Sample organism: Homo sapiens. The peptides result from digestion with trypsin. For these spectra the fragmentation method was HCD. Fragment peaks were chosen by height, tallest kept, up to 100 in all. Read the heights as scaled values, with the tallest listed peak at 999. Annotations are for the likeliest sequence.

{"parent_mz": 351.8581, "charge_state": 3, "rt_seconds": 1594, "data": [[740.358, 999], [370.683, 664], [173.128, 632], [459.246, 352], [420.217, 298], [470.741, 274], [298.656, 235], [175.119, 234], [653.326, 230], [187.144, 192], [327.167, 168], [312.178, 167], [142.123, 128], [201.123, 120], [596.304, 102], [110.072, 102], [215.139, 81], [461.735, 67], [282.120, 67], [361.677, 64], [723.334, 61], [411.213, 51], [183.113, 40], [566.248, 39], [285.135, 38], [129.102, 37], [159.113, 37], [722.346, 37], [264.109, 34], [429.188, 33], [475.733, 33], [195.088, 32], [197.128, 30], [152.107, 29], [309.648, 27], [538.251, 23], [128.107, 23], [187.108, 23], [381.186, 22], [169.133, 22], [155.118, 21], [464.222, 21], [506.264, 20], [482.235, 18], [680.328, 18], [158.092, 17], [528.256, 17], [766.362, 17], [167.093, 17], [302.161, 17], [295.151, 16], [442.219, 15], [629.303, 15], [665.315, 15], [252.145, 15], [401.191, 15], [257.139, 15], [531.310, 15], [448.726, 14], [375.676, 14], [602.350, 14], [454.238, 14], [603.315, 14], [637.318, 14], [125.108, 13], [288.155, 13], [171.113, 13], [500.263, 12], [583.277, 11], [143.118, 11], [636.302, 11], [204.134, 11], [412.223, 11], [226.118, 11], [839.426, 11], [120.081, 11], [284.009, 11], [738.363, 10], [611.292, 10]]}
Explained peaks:
mz,ion
175.119,y1
312.178,y2
459.246,y3
596.304,y4
298.656,y4++
653.326,y5
327.167,y5++
740.358,y6
370.683,y6++
839.426,y7
420.217,y7++
470.741,y8++
215.139,b2
158.092,y1-NH3
295.151,y2-NH3
442.219,y3-NH3
636.302,y5-NH3
722.346,y6-H2O
723.334,y6-NH3
361.677,y6-H2O++
411.213,y7-H2O++
461.735,y8-H2O++
197.128,b2-H2O
187.144,a2
159.113,int. VS-CO
167.093,int. GH-CO
173.128,int. TV-CO
183.113,int. TV-H2O
187.108,int. VS
195.088,int. GH
201.123,int. TV
257.139,int. HF-CO
264.109,int. SGH-H2O
282.120,int. SGH
285.135,int. HF
288.155,int. TVS
381.186,int. VSGH
429.188,int. SGHF
110.072,immonium H
120.081,immonium F
Peptide: ITVSGHFHR
Match probability: 99%
Modified residues: none; Elemental formula: C47H72N16O12; Mass error: +0.9 ppm; Cleavages seen: 8 of 8; Source protein: Little elongation complex subunit 1 (ICE1, Q9Y2F5); Protein positions: 579-587; Taxon: Homo sapiens; Measured neutral mass: 1052.552 Da